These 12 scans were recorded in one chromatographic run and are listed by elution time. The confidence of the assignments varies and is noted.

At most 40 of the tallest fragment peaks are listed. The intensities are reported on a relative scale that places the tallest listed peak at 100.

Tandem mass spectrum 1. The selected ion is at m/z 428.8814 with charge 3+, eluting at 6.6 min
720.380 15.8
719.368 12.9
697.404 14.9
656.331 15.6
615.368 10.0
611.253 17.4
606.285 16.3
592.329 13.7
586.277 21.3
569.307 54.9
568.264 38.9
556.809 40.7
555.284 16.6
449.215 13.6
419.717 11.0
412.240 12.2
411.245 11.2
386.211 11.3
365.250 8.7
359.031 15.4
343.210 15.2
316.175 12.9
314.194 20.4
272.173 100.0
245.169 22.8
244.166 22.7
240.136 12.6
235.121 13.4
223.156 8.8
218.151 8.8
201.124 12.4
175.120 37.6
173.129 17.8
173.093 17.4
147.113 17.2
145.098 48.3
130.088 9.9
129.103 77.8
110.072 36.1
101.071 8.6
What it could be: none found

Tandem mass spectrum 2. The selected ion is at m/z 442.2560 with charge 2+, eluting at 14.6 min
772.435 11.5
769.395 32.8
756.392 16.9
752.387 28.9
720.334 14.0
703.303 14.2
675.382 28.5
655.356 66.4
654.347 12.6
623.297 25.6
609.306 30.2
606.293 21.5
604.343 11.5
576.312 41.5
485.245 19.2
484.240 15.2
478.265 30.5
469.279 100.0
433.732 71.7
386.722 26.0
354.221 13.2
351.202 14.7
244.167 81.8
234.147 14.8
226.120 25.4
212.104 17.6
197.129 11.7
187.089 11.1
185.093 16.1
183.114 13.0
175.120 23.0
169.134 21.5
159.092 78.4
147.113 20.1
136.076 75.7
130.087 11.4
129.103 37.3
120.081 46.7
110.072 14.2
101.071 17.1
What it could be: unassigned

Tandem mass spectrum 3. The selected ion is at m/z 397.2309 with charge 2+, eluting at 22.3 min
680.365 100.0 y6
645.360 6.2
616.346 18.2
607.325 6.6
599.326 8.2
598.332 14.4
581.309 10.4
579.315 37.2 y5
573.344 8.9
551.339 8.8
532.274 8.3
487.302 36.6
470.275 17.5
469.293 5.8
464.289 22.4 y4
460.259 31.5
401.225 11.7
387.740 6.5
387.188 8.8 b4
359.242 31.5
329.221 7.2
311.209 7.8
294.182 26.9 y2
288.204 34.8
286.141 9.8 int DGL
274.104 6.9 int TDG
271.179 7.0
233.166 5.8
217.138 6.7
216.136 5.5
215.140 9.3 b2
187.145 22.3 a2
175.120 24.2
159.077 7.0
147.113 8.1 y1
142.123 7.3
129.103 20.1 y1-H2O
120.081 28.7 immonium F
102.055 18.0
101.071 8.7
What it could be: {"ITDGLFK": "98%"}
Formula: C37H60N8O11 | Mass error: +11.4 ppm | Species: Methanococcus maripaludis
Likely also present: SKLMIEQALR (3+, m/z 396.90): y1 at 175.120 | b2 at 216.136 | y2 at 288.204 | b3 at 329.221 | y3 at 359.242 | b4 at 460.259 | y4 at 487.302 | b5 at 573.344 | y5 at 616.346

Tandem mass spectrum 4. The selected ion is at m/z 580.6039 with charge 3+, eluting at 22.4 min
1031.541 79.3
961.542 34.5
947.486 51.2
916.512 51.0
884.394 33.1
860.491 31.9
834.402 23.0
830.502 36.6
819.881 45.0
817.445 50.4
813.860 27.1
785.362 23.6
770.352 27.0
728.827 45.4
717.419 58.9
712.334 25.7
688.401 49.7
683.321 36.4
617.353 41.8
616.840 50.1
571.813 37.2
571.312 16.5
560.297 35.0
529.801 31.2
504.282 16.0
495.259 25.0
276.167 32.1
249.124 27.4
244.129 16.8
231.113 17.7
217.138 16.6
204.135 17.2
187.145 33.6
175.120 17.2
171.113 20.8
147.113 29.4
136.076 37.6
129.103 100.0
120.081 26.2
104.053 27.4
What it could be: unidentified

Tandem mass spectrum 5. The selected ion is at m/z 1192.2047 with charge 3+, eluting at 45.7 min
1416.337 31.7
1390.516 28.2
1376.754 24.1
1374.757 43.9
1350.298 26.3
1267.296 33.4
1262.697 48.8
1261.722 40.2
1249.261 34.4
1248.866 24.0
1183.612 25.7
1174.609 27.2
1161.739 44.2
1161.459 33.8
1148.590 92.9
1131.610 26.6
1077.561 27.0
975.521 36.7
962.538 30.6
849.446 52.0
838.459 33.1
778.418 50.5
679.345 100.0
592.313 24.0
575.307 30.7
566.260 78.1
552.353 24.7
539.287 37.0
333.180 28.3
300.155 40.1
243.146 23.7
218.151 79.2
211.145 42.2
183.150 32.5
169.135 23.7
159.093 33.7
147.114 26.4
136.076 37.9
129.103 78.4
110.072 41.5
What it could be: unknown

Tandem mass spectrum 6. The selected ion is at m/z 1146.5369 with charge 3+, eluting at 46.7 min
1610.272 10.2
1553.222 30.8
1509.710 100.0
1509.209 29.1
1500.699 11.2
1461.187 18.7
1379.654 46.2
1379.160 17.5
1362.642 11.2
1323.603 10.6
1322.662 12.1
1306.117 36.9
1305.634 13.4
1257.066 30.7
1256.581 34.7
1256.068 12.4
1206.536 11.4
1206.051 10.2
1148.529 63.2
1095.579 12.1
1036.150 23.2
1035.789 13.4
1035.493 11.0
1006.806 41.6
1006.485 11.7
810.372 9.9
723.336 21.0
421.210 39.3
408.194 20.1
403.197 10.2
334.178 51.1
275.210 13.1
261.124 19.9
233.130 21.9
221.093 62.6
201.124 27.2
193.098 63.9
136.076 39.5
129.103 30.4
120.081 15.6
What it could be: not identified

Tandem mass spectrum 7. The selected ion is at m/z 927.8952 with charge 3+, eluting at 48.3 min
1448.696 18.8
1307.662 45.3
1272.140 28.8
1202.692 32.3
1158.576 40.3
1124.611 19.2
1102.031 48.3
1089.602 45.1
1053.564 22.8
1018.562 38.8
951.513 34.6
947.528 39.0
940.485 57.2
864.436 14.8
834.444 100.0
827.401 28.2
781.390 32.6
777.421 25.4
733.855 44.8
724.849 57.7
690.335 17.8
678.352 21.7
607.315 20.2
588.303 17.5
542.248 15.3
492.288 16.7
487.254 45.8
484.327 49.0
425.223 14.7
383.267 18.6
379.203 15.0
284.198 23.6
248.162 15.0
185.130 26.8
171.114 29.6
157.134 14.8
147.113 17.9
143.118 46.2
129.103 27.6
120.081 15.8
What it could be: unassigned
Seems to contain ions of: AVLVLGHM[Oxidation]NPDTDSIIAAIGVADLMTK (3+, m/z 927.83): y1 at 147.113 | b2 at 171.114 | y2 at 248.162 | b3 at 284.198 | y3 at 379.203 | b4 at 383.267 | y4 at 492.288 | y5 at 607.315 | y6 at 678.352 | y7 at 777.421 | y8 at 834.444 | y9 at 947.528 | b9 at 951.513 | y10 at 1018.562 | y11 at 1089.602

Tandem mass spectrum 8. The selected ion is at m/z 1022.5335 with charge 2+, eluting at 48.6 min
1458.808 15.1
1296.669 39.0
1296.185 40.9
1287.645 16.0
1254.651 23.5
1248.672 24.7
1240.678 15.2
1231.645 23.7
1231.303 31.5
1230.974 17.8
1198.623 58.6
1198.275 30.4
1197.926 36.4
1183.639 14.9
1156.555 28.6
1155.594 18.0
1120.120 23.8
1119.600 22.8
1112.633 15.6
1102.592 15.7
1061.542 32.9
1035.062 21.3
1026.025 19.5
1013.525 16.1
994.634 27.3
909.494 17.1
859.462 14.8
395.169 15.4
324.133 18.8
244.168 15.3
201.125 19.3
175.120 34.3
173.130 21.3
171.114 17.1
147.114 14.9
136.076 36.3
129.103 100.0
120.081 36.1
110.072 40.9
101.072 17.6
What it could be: none found

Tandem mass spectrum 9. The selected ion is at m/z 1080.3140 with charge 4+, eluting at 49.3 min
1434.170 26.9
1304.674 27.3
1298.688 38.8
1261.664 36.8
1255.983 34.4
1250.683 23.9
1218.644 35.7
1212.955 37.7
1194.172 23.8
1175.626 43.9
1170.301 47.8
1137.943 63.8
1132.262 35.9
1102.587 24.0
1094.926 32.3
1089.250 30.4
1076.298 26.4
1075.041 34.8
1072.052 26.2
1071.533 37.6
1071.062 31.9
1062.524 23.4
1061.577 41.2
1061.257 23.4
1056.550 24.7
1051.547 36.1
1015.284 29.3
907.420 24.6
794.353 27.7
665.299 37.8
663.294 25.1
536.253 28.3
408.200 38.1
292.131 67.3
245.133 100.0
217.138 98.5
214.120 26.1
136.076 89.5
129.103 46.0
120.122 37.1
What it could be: unassigned

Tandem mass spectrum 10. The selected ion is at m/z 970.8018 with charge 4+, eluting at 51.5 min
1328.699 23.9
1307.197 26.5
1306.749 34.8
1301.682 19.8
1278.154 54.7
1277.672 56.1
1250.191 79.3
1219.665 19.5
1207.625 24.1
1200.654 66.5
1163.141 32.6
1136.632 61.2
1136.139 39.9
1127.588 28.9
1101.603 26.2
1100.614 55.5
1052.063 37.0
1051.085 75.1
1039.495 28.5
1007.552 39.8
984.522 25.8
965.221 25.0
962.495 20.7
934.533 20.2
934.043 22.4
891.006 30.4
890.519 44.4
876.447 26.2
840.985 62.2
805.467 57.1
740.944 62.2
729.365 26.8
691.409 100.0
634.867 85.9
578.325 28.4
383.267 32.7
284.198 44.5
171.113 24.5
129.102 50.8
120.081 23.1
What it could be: no reliable match

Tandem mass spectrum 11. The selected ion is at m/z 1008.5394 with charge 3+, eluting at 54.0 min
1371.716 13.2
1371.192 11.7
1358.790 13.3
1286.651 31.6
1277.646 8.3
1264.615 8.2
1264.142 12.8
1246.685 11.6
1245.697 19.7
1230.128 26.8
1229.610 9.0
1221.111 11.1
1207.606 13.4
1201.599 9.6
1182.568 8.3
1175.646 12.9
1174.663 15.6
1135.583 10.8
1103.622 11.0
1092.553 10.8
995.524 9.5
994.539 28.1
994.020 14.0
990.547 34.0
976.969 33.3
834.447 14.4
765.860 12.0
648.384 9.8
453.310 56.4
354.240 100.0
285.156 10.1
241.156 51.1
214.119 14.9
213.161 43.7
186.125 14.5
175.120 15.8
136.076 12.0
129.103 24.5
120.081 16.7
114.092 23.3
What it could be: unassigned

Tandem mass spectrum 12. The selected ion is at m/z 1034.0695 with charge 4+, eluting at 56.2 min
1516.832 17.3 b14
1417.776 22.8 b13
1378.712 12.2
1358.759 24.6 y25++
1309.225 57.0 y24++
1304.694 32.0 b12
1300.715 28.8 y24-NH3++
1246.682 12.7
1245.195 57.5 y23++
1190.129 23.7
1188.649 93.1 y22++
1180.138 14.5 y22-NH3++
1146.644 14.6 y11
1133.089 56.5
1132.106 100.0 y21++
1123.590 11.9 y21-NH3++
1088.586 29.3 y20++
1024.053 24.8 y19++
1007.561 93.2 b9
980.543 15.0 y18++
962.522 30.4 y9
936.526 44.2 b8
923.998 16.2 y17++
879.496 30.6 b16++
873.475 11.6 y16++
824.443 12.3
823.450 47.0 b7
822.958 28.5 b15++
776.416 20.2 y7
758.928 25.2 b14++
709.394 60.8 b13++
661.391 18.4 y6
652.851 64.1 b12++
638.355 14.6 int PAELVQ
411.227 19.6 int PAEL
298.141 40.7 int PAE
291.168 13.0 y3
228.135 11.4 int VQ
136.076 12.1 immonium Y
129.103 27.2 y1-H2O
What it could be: {"KPYLYSAIAPAELVQLISESITEKLNDLASVDEKISGK": "99%"}
Formula: C186H306N44O61 | Mass error: +7.1 ppm | Species: Methanococcus maripaludis

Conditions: Species in the dataset: Nitratidesulfovibrio vulgaris str. Hildenborough and Methanococcus maripaludis S2. The study examines how membrane proteins change when the methanogenic archaeon Methanococcus maripaludis grows in syntrophic coculture with the bacterium Desulfovibrio vulgaris. Monocultures of each partner and cocultures were grown anaerobically in CCMA medium to stationary phase, in 5 biological replicates each, and analysed by label-free proteomics. The sample: material: whole cells; medium: CCMA medium, anaerobic, 37 °C; time: stationary phase. Proteins were proteolysed with trypsin. MS2 spectra: HCD, acquired on Orbitrap Exploris 480.